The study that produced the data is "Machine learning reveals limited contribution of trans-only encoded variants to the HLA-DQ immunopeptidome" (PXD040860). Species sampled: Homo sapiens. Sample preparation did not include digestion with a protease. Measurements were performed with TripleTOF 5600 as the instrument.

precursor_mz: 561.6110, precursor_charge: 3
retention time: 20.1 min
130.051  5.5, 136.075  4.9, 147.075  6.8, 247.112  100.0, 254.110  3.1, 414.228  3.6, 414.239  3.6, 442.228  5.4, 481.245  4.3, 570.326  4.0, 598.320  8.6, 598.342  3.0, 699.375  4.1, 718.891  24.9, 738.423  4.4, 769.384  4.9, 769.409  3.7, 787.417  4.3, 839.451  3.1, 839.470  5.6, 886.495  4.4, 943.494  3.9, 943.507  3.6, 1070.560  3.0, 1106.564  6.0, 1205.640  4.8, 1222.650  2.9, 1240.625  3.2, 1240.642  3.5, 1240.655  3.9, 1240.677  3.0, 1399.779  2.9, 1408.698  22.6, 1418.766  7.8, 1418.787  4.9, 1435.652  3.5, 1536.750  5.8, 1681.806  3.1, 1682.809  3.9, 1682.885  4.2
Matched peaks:
147.075  y1
787.417  b7
886.495  b8
943.494  b9
1106.564  b10
1205.640  b11
1435.652  b13
1536.750  b14
130.051  y1-NH3
769.409  b7-H2O
1682.809  parent
136.075  Y immonium
Peptide: GEPRFISVGYVDDTQ (prob. 99%)
Modifications: none; Monoisotopic mass: 1681.7948 Da; Mass error: +9.7 ppm; Bonds covered: 7 of 14; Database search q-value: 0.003; Precursor neutral mass: 1681.811 Da; Order taken from the database: G1-S7